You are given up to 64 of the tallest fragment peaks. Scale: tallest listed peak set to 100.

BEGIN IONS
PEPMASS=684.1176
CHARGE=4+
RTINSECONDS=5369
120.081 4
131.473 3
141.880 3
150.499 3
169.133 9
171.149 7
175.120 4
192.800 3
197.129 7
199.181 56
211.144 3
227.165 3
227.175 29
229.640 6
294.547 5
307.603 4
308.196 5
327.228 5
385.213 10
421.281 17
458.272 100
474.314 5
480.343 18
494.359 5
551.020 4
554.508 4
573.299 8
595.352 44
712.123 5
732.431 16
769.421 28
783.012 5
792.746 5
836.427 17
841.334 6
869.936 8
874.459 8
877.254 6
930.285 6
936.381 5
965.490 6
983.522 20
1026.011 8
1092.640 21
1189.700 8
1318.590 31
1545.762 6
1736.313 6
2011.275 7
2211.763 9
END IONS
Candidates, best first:
1. IIMEYLDERFPHPPLLPVDPVSR (high)
Modified residues: none
Formula: C127H197N31O34S
Mass error: +1.9 ppm
Matched intensity: 64%
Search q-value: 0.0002
Source protein: Stringent starvation protein A (THSYN_11665, A0A2K8U7L5)
Protein positions: 64-86
Organism: Candidatus Thiodictyon
Measured neutral mass: 2732.441 Da
Matched peaks: 175.12 (y1); 458.27 (y4); 229.64 (y4 2+); 573.30 (y5); 769.42 (y7); 385.21 (y7 2+); 1092.64 (y10); 1189.70 (y11); 595.35 (y11 2+); 792.75 (y20 3+); 836.43 (y21 3+); 227.18 (b2); 869.94 (b14 2+); 199.18 (a2); 169.13 (PV-CO internal); 197.13 (PV internal); 211.14 (PL internal); 308.20 (PPL internal); 421.28 (PPLL internal); 120.08 (imm. F)

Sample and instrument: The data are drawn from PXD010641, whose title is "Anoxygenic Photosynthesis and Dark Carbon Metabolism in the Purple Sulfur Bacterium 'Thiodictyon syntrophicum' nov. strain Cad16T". Taxon: Candidatus Thiodictyon syntrophicum str. Cad16. Purple sulfur bacterium str. Cad16T cultures were incubated in dialysis bags in the Lake Cadagno chemocline for three months. Samples were taken during day (light) and night (dark) to compare the proteome by label-free quantitative proteomics. Recorded for this sample: strain: Cad16T; genome: GCA_002813775.1; material: cells from in situ dialysis bag culture; medium: autotrophic Pfennig's medium II; setting: Lake Cadagno chemocline, in situ. Peptides were generated by digestion with trypsin. Measured on Q Exactive (HCD).